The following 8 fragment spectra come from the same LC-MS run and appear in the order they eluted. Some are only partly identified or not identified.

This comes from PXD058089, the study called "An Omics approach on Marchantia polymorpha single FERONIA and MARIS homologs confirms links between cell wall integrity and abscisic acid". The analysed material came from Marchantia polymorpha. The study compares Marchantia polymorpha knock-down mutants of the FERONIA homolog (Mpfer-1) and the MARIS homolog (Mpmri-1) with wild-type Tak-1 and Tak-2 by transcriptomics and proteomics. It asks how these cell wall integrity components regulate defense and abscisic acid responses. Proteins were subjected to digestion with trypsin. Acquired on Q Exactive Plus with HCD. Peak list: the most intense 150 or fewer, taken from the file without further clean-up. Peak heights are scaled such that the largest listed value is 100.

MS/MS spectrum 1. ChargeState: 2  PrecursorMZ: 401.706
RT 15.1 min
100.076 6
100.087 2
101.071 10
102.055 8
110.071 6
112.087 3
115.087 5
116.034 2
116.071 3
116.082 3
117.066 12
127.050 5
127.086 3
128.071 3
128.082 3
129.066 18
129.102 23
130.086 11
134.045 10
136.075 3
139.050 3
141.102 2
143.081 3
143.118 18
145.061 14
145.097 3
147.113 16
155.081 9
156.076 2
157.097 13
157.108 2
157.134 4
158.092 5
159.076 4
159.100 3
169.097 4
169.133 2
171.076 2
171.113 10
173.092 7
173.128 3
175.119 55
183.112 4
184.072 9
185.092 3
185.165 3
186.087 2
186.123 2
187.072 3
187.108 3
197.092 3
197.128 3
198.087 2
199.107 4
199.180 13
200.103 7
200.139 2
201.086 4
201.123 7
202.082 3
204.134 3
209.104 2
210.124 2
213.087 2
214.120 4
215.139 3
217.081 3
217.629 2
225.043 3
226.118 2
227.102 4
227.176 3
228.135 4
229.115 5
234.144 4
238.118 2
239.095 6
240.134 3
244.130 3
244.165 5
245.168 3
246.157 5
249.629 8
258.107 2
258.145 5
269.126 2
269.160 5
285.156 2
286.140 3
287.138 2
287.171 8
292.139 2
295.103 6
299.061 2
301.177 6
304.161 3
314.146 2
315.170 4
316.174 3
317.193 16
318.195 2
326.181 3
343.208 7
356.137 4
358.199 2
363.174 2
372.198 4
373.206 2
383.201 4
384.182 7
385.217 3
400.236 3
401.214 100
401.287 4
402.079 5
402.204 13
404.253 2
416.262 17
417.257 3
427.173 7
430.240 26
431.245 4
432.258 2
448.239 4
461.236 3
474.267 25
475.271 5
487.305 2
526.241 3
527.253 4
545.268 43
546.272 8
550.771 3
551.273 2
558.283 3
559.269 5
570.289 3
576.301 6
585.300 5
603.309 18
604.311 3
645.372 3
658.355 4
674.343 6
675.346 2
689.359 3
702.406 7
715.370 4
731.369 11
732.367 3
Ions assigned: 175.119 is y1 | 246.157 is y2 | 343.208 is y3 | 430.240 is y4 | 545.268 is y5 | 658.355 is y6 | 715.370 is y7 | 145.061 is b2 | 258.145 is b3 | 157.108 is y1-H2O | 158.092 is y1-NH3 | 326.181 is y3-NH3 | 527.253 is y5-H2O | 127.050 is b2-H2O | 240.134 is b3-H2O | 117.066 is a2 | 286.140 is internal-GID | 112.087 is immonium R-NH3 | 431.245 is y4 isotope | 546.272 is y5 isotope
Peptide candidates:
1. SGIDSPAR | very strong, 98%
Calculated monoisotopic mass: 801.3981 Da; Explained intensity: 22%; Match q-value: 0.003

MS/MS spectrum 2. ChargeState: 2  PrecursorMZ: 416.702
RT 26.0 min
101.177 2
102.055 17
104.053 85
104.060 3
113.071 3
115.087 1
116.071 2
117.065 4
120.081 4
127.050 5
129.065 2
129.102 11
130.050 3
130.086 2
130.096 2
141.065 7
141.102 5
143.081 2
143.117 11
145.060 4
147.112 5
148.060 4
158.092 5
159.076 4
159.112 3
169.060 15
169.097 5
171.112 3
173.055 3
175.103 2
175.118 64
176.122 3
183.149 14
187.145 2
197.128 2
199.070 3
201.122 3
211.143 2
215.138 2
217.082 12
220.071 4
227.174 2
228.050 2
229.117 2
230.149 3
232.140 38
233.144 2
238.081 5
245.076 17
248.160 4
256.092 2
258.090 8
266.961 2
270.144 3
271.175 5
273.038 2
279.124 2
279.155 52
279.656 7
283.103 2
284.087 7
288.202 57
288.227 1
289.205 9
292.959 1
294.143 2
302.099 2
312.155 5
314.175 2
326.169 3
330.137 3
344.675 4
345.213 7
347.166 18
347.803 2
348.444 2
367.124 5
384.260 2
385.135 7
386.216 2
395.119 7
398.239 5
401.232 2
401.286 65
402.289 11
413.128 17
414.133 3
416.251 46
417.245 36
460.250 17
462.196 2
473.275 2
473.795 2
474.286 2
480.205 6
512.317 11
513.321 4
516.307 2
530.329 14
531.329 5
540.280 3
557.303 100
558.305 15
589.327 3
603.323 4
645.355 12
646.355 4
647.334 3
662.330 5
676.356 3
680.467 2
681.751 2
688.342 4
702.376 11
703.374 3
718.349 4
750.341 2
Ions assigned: 175.118 is y1 | 232.140 is y2 | 347.166 is y3 | 460.250 is y4 | 557.303 is y5 | 279.155 is y5 2+ | 688.342 is y6 | 344.675 is y6 2+ | 145.060 is b2 | 158.092 is y1-NH3 | 330.137 is y3-NH3 | 540.280 is y5-NH3 | 127.050 is b2-H2O | 258.090 is b3-H2O | 117.065 is a2 | 173.055 is internal-DG | 183.149 is internal-PI-CO | 201.122 is internal-ID-CO | 211.143 is internal-PI | 229.117 is internal-ID | 326.169 is internal-PID | 104.053 is immonium M | 176.122 is y1 isotope | 233.144 is y2 isotope | 279.656 is y5 2+ isotope | 558.305 is y5 isotope
Peptide candidates:
1. GSMPIDGR | strong, 95%
Calculated monoisotopic mass: 831.3909 Da; Explained intensity: 43%; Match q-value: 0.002

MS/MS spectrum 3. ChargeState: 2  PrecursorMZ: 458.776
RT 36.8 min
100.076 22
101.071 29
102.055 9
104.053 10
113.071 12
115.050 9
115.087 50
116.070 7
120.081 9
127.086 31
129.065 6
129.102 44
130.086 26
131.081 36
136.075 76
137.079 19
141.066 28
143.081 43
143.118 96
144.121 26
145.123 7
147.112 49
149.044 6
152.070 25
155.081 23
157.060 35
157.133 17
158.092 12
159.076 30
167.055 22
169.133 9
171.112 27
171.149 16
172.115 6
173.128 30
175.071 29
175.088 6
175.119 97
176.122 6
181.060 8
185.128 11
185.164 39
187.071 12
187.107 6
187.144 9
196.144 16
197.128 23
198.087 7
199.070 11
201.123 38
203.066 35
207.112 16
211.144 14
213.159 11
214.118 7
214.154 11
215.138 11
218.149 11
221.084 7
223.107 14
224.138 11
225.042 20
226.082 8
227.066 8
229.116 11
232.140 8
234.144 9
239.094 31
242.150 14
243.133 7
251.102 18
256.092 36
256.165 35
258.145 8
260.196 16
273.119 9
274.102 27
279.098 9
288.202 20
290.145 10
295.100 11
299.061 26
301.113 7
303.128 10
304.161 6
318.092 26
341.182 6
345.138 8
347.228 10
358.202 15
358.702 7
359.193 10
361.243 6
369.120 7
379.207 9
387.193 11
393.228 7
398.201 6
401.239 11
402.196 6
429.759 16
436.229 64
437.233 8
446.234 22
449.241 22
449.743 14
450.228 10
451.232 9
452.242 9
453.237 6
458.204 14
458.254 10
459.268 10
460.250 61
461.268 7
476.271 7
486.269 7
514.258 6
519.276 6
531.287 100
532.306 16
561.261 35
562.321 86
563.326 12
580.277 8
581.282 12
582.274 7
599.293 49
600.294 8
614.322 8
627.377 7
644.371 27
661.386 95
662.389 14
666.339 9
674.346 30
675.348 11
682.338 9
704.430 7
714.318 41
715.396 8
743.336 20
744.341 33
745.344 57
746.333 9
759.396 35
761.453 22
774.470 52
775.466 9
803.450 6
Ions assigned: 147.112 is y1 | 260.196 is y2 | 361.243 is y3 | 562.321 is y5 | 661.386 is y6 | 774.470 is y7 | 143.081 is b2 | 256.165 is b3 | 129.102 is y1-H2O | 130.086 is y1-NH3 | 115.087 is a2 | 563.326 is y5 isotope | 662.389 is y6 isotope
Peptide candidates:
1. AALVSNTLK | moderate, 75%
Probably mixed in: SDDYGFGR, 2+, precursor 458.69. Ions: 175.119 is y1 | 203.066 is b2 | 232.140 is y2 | 318.092 is b3 | 379.207 is y3 | 436.229 is y4 | 599.293 is y5 | 714.318 is y6

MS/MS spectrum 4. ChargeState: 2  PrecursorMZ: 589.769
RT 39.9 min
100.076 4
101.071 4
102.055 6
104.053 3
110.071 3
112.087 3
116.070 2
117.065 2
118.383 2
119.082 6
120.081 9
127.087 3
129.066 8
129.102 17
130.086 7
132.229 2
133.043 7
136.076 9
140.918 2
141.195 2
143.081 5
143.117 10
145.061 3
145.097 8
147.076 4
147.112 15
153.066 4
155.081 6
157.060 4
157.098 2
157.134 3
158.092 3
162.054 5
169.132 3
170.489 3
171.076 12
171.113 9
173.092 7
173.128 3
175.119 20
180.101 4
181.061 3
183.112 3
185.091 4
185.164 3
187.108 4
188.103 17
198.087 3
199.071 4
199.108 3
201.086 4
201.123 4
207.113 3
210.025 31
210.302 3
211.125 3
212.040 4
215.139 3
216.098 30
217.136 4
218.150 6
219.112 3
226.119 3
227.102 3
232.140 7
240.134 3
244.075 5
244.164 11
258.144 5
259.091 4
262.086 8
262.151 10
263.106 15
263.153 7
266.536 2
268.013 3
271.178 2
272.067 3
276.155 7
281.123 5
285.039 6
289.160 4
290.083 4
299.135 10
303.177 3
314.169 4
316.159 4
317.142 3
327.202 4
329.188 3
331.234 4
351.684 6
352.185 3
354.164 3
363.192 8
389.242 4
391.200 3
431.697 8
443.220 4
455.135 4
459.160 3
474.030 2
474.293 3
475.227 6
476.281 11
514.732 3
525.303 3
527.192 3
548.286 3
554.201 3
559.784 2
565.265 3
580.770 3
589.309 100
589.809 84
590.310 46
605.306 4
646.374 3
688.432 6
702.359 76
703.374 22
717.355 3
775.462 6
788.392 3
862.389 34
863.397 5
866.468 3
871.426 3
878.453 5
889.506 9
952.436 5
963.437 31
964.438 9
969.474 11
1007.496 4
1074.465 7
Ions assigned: 175.119 is y1 | 232.140 is y2 | 605.306 is y5 | 702.359 is y6 | 351.684 is y6 2+ | 862.389 is y7 | 431.697 is y7 2+ | 963.437 is y8 | 216.098 is b2 | 317.142 is b3 | 158.092 is y1-NH3 | 198.087 is b2-H2O | 199.071 is b2-NH3 | 299.135 is b3-H2O | 459.160 is b4-H2O | 188.103 is a2 | 102.055 is immonium E | 104.053 is immonium M | 112.087 is immonium R-NH3 | 133.043 is immonium C(cam) | 352.185 is y6 2+ isotope | 863.397 is y7 isotope | 964.438 is y8 isotope
Peptide candidates:
1. NTTC(cam)PELMGR | strong, 95%
Calculated monoisotopic mass: 1177.5220 Da; Explained intensity: 27%; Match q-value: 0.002
Probably mixed in: EC(cam)NSVIISTR, 2+, precursor 589.80. Ions: 476.281 is y4 | 688.432 is y6 | 775.462 is y7 | 889.506 is y8

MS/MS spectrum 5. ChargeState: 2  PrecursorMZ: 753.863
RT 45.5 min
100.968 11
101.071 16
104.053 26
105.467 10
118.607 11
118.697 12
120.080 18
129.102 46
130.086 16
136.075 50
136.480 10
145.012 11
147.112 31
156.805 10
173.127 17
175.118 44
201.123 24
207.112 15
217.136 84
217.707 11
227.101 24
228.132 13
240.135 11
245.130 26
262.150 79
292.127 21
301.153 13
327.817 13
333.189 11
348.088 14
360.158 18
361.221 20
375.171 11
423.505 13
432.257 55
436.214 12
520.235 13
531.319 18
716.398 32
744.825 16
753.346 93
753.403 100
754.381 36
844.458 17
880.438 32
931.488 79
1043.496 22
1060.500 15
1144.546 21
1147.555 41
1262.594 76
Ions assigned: 175.118 is y1 | 262.150 is y2 | 361.221 is y3 | 432.257 is y4 | 531.319 is y5 | 716.398 is y7 | 844.458 is y8 | 931.488 is y9 | 1043.496 is y10-NH3 | 101.071 is immonium Q | 104.053 is immonium M
Peptide candidates:
1. M(ox)LDAESQNAVAVSR | strong, 90%
Calculated monoisotopic mass: 1505.7144 Da; Explained intensity: 28%; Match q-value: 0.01

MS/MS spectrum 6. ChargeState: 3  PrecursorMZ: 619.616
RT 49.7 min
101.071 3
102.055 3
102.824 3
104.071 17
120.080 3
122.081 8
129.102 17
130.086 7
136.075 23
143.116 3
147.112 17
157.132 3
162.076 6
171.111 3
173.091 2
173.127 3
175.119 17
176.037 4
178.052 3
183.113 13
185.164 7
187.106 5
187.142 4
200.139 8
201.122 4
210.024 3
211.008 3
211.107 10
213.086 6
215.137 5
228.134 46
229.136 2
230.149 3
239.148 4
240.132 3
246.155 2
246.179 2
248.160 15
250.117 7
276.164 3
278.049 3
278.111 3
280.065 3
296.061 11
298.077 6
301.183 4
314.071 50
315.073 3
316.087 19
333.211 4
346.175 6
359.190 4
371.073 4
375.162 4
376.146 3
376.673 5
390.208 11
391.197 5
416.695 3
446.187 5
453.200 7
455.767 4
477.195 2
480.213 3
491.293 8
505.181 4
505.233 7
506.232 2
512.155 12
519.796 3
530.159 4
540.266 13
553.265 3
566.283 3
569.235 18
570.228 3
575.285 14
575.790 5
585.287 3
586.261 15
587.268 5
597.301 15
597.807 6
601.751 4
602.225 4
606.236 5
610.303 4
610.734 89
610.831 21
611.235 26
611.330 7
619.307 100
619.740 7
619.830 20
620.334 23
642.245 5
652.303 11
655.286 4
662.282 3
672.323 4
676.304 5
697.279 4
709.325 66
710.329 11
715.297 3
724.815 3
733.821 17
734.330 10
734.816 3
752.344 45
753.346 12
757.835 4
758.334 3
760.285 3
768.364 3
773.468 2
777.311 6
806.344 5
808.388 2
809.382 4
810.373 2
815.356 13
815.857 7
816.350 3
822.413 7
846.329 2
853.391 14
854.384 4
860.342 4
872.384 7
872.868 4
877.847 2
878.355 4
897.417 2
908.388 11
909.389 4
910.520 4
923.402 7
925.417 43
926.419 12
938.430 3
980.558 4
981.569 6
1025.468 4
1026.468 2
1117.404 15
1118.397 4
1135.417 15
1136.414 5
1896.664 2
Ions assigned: no ion series assigned
Peptide candidates: unidentified

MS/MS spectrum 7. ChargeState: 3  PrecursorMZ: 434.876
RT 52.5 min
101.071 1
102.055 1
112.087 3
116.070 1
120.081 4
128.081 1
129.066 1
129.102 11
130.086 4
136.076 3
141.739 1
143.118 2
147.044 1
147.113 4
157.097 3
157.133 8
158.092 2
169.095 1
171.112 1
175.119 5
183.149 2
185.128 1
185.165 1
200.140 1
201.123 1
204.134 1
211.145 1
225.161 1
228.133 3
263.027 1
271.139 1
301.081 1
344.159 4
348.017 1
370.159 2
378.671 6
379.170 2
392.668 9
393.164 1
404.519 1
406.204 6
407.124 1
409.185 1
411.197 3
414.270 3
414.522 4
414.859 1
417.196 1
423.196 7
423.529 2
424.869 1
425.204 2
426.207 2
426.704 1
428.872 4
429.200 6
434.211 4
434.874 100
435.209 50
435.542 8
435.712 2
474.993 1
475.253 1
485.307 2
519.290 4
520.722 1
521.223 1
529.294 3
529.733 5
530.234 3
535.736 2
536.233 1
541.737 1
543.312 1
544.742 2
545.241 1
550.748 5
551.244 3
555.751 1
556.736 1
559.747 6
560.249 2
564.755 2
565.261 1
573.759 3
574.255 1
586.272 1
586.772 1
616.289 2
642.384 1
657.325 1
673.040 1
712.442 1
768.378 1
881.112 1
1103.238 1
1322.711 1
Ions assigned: no ion series assigned
Peptide candidates: no peptide assigned

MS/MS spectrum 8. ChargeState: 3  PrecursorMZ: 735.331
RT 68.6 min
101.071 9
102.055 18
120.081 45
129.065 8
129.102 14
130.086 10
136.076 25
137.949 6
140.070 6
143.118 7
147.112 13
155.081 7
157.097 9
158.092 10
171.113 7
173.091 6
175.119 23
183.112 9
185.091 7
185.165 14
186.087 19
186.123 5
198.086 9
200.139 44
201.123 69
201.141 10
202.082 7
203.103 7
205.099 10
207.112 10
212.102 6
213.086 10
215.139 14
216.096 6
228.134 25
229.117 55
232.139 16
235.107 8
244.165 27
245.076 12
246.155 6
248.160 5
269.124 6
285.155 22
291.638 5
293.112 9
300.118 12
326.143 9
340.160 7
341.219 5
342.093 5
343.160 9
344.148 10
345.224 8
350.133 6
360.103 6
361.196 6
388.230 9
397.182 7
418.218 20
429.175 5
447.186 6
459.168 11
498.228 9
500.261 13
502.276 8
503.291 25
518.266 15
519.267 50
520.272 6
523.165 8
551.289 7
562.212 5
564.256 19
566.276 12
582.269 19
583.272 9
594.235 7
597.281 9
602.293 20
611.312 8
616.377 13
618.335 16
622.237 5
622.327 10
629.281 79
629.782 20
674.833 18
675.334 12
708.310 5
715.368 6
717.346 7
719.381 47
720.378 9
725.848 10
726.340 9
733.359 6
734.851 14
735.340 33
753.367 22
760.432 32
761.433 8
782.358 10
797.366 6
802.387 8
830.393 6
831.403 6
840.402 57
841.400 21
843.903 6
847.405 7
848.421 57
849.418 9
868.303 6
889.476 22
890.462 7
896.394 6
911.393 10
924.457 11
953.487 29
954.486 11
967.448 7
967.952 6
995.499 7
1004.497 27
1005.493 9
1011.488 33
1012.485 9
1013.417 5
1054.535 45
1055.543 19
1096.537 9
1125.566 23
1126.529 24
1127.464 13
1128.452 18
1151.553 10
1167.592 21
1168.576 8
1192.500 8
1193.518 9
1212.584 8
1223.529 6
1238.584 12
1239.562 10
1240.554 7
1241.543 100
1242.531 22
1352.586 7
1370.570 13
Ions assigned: no ion series assigned
Peptide candidates: no confident match
Part of the spectrum fits: ETSFDEGSLGTIGR, 2+, precursor 734.85. Ions: 175.119 is y1 | 232.139 is y2 | 345.224 is y3 | 503.291 is y5 | 616.377 is y6 | 760.432 is y8 | 889.476 is y9 | 1004.497 is y10